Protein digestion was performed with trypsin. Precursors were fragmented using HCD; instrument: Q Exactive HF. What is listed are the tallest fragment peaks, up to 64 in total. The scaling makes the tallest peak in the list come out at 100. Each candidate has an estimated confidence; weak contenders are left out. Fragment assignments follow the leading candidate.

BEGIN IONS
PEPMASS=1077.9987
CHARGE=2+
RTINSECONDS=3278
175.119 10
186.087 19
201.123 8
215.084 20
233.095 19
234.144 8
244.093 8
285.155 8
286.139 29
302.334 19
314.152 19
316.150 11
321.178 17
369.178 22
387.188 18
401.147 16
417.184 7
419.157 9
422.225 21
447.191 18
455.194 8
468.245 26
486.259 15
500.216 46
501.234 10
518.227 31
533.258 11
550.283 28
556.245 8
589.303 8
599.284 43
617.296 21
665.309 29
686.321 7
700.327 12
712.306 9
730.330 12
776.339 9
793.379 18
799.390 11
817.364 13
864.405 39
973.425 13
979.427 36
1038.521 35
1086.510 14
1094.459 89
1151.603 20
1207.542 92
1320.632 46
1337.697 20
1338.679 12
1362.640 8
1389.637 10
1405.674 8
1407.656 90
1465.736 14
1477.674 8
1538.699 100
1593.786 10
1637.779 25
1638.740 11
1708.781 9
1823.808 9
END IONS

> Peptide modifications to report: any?
No modification to report.

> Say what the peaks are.
201.123 (internal TV) | 215.084 (b2-18) | 233.095 (b2) | 234.144 (y2) | 244.093 (internal QD) | 286.139 (internal VDA) | 314.152 (b3-18) | 316.150 (internal TVD) | 321.178 (y3) | 387.188 (internal TVDA) | 422.225 (y4) | 447.191 (b4) | 500.216 (b5-18) | 518.227 (b5) | 533.258 (y5-17) | 550.283 (y5) | 589.303 (a6) | 599.284 (b6-18) | 617.296 (b6) | 665.309 (y6) | 730.330 (b7-18) | 776.339 (y7-17) | 817.364 (b8-18) | 864.405 (y8) | 979.427 (y9) | 1094.459 (y10) | 1207.542 (y11) | 1320.632 (y12) | 1389.637 (y13-18) | 1407.656 (y13) | 1538.699 (y14) | 1637.779 (y15)

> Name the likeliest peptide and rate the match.
#1 MTVDAVMSLIDDAQDQTSSK 99%

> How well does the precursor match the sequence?
Calc. m/z 1077.9983, error +0.4 ppm.

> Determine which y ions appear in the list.
y2, y3, y4, y5, y6, y8, y9, y10, y11, y12, y13, y14 and y15.

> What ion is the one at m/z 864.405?
The m/z 864.405 peak is y8, meaning the last 8 residues (AQDQTSSK), charge 1+.

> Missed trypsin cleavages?
No.